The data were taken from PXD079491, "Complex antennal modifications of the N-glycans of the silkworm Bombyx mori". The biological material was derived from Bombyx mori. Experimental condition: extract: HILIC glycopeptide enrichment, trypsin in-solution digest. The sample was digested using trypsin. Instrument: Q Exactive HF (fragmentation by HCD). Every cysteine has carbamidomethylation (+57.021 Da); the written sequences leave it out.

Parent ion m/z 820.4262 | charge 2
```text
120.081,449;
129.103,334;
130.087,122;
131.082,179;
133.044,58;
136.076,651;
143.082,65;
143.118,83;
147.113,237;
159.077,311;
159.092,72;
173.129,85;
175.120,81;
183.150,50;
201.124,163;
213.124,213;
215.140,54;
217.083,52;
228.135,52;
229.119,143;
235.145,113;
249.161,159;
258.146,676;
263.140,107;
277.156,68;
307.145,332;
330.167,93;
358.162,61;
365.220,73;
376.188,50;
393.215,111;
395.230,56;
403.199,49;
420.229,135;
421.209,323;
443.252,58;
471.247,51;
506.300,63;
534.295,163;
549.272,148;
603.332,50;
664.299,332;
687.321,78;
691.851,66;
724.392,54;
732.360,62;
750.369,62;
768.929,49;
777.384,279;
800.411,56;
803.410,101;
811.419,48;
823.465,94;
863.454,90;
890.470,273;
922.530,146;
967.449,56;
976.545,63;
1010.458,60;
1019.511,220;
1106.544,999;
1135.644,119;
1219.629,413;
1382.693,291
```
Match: SAVYISELIDEICK
ID confidence: firm, 99%
Modifications: only the fixed ones
Mass error: +12.4 ppm
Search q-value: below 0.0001
Stretches of unproven order: S1-A2
Matched peaks:
y9 1106.544
b3 258.146
immonium Y 136.076
y10 1219.629
y1-H2O 129.103
y5 664.299
y2 307.145
b4 421.209
b2 159.077
y11 1382.693
y6 777.384
y7 890.470
y1 147.113
y8 1019.511
a2 131.082
b5 534.295
internal-IS 201.124
internal-YI-CO 249.161
y4 549.272
internal-ID 229.119
y3 420.229
y1-NH3 130.087
internal-VY-CO 235.145
a4 393.215
internal-VY 263.140
internal-ISE 330.167
b8 863.454
internal-IS-CO 173.129
internal-YI 277.156
y11^2 691.851
a5 506.300
b9 976.545
b7 750.369
b7-H2O 732.360
internal-IDE 358.162
internal-ISEL 443.252
immonium C(cam) 133.044
internal-SE 217.083
internal-ELID 471.247
b4-H2O 403.199
p-H2O^2 811.419